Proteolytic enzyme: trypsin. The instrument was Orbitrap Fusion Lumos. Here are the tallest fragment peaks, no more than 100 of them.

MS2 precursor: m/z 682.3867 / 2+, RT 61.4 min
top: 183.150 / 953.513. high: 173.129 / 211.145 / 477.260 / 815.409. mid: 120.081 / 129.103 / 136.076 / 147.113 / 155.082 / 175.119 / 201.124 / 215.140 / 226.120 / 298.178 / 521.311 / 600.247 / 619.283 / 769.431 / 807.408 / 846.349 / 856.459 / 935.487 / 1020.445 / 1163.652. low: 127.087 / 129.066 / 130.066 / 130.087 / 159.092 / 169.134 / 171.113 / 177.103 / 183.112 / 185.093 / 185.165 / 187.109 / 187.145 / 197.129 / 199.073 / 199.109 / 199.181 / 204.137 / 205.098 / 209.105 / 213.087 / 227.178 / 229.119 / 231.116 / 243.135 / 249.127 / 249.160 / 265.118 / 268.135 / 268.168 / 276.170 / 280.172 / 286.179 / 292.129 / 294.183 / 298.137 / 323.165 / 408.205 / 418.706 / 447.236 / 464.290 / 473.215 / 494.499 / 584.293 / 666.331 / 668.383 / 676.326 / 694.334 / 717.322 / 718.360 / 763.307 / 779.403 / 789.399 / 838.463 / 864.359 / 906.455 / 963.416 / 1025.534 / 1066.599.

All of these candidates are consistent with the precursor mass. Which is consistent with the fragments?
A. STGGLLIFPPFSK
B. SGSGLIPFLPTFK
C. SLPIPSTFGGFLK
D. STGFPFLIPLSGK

SLPIPSTFGGFLK, candidate C.

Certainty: 0.98
Fragment matches:
953.513  y(9)
183.150  int(LP-CO)
173.129  a(2)
477.260  y(9)++
211.145  int(LP)
120.081  imm. F
129.103  y(1)-H2O
201.124  b(2)
1163.652  y(11)
298.178  b(3)
147.113  y(1)
856.459  y(8)
769.431  y(7)
521.311  y(5)
130.087  y(1)-NH3
668.383  y(6)
464.290  y(4)
1066.599  y(10)
183.112  b(2)-H2O
185.093  int(PS)
205.098  int(FG)
177.103  int(FG-CO)
249.127  int(TF)